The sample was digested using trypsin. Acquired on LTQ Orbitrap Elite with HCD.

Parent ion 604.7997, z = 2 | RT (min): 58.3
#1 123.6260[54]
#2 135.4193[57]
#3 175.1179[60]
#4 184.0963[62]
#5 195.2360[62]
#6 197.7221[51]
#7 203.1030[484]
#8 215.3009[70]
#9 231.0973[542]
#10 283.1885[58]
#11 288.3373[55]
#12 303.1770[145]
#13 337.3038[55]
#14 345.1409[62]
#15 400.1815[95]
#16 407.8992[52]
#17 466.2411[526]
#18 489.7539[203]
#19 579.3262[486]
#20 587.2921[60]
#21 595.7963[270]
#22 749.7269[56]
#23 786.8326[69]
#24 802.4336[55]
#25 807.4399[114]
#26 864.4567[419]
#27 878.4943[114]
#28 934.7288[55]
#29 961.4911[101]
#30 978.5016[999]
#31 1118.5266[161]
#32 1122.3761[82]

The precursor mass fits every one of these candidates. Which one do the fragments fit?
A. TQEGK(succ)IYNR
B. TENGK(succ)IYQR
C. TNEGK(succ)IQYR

B, namely TENGK(succ)IYQR. Ion matches (b and y): 1 for A, 10 for B and 6 for C.

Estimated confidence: 0.99
Fragment annotation:
y1 175.1179
a2 203.1030
b2 231.0973
y2 303.1770
b3 345.1409
internal-NGK(succ) 400.1815
y3 466.2411
y7(2+) 489.7539
y4 579.3262
p-H2O(2+) 595.7963
y5 807.4399
y6 864.4567
y7 978.5016